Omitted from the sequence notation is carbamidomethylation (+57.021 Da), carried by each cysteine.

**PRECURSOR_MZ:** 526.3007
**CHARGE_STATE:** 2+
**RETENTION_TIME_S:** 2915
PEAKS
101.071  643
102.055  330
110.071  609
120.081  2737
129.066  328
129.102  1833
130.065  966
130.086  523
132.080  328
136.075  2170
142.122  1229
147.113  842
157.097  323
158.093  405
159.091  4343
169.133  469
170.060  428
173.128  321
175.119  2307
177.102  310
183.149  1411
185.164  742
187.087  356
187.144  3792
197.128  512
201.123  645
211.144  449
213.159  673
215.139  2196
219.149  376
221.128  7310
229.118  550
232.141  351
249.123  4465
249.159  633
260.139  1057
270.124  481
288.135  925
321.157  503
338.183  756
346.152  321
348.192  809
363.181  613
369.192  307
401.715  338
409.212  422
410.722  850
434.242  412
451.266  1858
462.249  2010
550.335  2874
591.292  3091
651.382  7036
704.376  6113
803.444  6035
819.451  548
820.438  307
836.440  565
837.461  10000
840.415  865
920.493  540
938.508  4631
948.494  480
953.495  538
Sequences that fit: {"ITWTVLYR": "99%"}
Bond coverage: 7 of 7 | Neutral mass: 1050.587 Da
Identified fragments:
  175.119 y1
  338.183 y2
  451.266 y3
  550.335 y4
  651.382 y5
  837.461 y6
  938.508 y7
  215.139 b2
  158.093 y1-NH3
  321.157 y2-NH3
  434.242 y3-NH3
  819.451 y6-H2O
  820.438 y6-NH3
  410.722 y6-NH3++
  920.493 y7-H2O
  197.128 b2-H2O
  187.144 a2
  173.128 internal TV-CO
  185.164 internal VL-CO
  201.123 internal TV
  213.159 internal VL
  260.139 internal TW-CO
  270.124 internal TW-H2O
  288.135 internal TW
  136.075 imm(Y)
  159.091 imm(W)
Likely interfering peptide: TFVLEVMGR/2 at m/z 526.28, with y2 232.141, b2 249.123, b3 348.192, y3 363.181, y4 462.249, y5 591.292, y6 704.376, y7 803.444

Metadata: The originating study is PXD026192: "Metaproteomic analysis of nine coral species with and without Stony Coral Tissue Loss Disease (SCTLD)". Metaproteomic survey of the coral holobiont in nine reef-building coral species sampled as apparently healthy colonies or colonies with Stony Coral Tissue Loss Disease (SCTLD), to find molecular traits of disease progression shared across species. The runs here cover six species. The sample: organism: Dichocoenia stokesii; material: coral nubbin (tissue with skeleton). The sample was digested using trypsin. Recorded on Orbitrap Fusion Lumos.